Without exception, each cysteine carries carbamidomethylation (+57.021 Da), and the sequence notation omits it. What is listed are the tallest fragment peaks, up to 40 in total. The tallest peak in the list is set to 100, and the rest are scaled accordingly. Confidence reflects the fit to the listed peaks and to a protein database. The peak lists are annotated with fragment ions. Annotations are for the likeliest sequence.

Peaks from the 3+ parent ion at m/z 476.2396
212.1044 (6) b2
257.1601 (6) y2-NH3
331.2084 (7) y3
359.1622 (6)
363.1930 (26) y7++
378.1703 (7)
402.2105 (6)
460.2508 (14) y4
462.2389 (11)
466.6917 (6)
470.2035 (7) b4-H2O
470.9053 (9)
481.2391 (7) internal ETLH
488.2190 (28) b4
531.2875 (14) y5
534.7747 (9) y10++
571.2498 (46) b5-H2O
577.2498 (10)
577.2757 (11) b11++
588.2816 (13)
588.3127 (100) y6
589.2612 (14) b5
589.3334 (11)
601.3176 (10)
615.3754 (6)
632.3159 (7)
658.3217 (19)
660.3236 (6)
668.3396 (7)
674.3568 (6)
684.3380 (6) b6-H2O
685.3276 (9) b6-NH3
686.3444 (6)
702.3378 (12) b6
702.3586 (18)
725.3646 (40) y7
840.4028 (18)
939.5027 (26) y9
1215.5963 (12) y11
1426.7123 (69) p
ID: QT[Dehydrated]FETLHGAEGVR
Assignment confidence: very likely, 85%
Modified residues: dehydration on T2
Bonds covered: 10 of 12
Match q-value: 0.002
Source protein: Methylglutaconyl-CoA hydratase (CCNA_02251, A0A0H3CA75)
Order taken from the database: Q1-T2, V12-R13

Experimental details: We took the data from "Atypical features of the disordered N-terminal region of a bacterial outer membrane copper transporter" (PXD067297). The sample was taken from Caulobacter vibrioides NA1000. Recorded for this sample: strain: NA1000; medium: PYE. Proteins were cut into peptides with trypsin. Analysis was carried out on timsTOF Pro.